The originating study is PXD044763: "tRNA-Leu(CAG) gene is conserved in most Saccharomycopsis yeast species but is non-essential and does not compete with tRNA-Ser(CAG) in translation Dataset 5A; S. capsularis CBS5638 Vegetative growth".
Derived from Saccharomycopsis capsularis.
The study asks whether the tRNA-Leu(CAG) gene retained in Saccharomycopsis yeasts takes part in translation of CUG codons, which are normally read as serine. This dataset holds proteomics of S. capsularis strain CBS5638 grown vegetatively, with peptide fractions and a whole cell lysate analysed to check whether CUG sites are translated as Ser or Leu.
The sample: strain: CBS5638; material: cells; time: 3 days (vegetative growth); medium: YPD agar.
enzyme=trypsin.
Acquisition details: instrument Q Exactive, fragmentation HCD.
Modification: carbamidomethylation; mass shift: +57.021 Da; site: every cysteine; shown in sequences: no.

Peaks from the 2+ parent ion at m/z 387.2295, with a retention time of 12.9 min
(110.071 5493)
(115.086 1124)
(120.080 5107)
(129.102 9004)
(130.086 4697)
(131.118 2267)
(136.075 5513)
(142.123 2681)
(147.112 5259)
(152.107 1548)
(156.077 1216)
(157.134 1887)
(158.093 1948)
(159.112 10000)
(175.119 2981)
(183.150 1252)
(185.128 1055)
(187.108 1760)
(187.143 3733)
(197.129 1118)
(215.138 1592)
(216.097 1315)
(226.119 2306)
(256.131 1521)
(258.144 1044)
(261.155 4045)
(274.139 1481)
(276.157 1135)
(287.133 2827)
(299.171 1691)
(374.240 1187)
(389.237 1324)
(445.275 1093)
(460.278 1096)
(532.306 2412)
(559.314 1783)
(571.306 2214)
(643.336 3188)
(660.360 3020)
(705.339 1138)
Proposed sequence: LTNALNK (confidence 99%)
PTMs: none
Molecular formula: C33H60N10O11
Monoisotopic mass: 772.4443 Da
Error: +0.2 ppm
Matched intensity: 41%
Bonds covered: 6 of 6
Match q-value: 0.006
From protein: Threonine--tRNA ligase, cytoplasmic (DASC09_049320, A0AAV5QSP4)
Measured neutral mass: 772.444 Da
Order taken from the database: none
Labelled peaks: 129.102 [y1-H2O]; 130.086 [y1-NH3]; 147.112 [y1]; 187.143 [a2]; 197.129 [b2-H2O]; 215.138 [b2]; 261.155 [y2]; 287.133 [internal-TNA]; 299.171 [internal-NAL]; 374.240 [y3]; 445.275 [y4]; 559.314 [y5]; 643.336 [y6-NH3]; 660.360 [y6]